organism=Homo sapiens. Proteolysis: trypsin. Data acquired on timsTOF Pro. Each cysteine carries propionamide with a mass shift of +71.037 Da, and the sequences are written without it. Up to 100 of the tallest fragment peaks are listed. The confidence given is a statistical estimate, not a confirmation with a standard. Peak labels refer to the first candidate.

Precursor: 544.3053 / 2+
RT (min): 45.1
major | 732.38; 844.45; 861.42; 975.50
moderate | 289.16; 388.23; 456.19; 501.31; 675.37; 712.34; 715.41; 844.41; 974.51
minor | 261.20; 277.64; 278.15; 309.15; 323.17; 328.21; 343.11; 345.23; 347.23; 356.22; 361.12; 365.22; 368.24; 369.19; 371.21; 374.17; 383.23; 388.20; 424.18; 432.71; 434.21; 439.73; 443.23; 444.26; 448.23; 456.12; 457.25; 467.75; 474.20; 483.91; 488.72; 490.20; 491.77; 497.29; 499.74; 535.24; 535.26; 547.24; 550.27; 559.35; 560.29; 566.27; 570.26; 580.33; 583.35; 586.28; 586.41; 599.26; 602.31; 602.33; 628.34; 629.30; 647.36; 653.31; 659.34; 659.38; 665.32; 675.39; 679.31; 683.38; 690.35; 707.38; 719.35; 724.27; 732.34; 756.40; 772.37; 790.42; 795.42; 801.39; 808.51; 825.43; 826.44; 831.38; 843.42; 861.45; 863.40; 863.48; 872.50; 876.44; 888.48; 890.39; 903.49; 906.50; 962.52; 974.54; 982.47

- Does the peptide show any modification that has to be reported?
  None to report.

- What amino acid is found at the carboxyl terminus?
  The residue is arginine (R).

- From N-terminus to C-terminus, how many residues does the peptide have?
  10 residues in total.

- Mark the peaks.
  y8 = 861.42, y7 = 732.38, y6 = 675.37, y5 = 501.31, y4 = 388.23, y9 = 974.51, y3 = 289.16, y8-NH3 = 844.41, y8-H2O = 843.42, y4-NH3 = 371.21, b3 = 356.22, internal EGC = 361.12

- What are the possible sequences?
  - LLEGCLVGGR [0.99]